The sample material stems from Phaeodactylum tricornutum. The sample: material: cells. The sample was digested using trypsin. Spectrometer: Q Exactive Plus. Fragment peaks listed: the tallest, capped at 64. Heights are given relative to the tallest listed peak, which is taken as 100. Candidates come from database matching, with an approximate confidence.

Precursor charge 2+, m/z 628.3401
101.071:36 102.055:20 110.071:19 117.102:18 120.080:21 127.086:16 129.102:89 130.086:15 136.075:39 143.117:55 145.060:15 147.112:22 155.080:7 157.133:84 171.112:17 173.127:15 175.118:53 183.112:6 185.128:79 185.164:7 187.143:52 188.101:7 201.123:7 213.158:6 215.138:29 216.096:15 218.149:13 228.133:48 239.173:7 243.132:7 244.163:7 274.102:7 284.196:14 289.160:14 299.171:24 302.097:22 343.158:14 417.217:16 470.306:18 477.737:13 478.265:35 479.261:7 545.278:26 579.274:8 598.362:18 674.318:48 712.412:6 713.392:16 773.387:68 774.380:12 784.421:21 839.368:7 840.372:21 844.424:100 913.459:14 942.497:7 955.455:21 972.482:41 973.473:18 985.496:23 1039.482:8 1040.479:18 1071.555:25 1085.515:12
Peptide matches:
* AIVQAVEQQGGR (very high, 99%)
PTMs: none; Precursor mass error: -1.9 ppm; Share of listed intensity explained: 44%; Bonds covered: 9 of 11; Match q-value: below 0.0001; Protein match: DUF6824 domain-containing protein (PHATRDRAFT_49265, B7GA14); Protein's organism: Phaeodactylum tricornutum; Neutral mass: 1254.666 Da
Annotated peaks:
immonium Q 101.071
immonium E 102.055
a2 157.133
y1 175.118
b2 185.128
b3 284.196
y3 289.160
int VQA 299.171
y4 417.217
y9-H2O 2+ 477.737
y5 545.278
y6 674.318
y7 773.387
y8 844.424
y9-NH3 955.455
y9 972.482
y10 1071.555